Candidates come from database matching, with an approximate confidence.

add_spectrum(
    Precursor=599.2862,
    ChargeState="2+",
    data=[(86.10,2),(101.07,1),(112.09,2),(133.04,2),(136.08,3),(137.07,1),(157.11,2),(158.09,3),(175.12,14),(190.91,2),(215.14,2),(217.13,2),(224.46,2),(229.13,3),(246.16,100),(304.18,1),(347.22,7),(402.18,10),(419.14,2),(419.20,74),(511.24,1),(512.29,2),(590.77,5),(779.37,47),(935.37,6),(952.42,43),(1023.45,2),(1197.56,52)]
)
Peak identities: y1 +R (175.12); y2 +A (246.16); y7 (779.37); b2 +RF (304.18); b3 +D (419.20); b8 (952.42); b9 +A (1023.45); y1-18 (157.11); y1-17 (158.09); y2-17 (229.13); b3-17 (402.18); precursor-17(2+) (590.77); precursor (1197.56); imm(R-17) (112.09); imm(Y) (136.08)
Plausible peptides:
* RFDPAYSDAR (confidence 90%)
Modifications: none
Calculated mass: 1196.5574 Da
Share of listed intensity explained: 92%
Source protein: Gfo/Idh/MocA-like oxidoreductase N-terminal domain-containing protein (BJF96_g6071, A0A2J8C1F0)
Precursor neutral mass: 1196.558 Da
Order not shown by the fragments: R1-F2, P4-D8

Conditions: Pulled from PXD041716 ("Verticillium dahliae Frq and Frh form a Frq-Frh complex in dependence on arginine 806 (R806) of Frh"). Sample source (organism): Verticillium dahliae JR2. Sample details: strain: JR2; material: mycelium; medium: simulated xylem medium; time: 2 days; extract: GFP pull-down eluate. The proteins were cleaved with trypsin. What were the spectra measured on? Q Exactive HF. The software merged each recognised isotope cluster into one peak at charge 1.